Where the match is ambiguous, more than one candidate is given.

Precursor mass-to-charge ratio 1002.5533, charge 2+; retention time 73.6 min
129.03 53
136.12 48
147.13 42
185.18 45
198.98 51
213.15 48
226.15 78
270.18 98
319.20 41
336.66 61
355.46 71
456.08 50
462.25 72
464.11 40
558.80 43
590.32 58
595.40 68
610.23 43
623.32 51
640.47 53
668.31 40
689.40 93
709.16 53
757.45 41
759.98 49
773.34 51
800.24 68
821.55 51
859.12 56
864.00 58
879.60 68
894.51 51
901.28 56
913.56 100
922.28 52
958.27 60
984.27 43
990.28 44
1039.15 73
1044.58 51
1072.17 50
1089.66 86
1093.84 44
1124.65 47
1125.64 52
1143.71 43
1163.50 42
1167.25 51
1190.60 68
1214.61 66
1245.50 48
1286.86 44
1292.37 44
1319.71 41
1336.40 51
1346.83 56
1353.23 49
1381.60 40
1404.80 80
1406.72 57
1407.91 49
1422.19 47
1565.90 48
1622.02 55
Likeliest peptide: LVGIGGTSETSSIIVQSVTR, 0.99
Mods: none
Theoretical neutral mass: 2003.0899 Da
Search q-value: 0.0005
Order taken from the database: L1-V2, G5-T7, S11-I14, S17-R20
Matched peaks:
y4 462.25
y5 590.32
y6 689.40
y10 1089.66
y11 1190.60
y12 1319.71
y13 1406.72
y16 1622.02
b2 213.15
b3 270.18
a2 185.18
y13 M+1 1407.91

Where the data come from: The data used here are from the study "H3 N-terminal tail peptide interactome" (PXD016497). Taxon: Xenopus laevis. The proteins had been digested by trypsin. Instrument: Orbitrap Fusion (fragmentation by HCD). Fragment masses are of low resolution, good to about 0.5 m/z.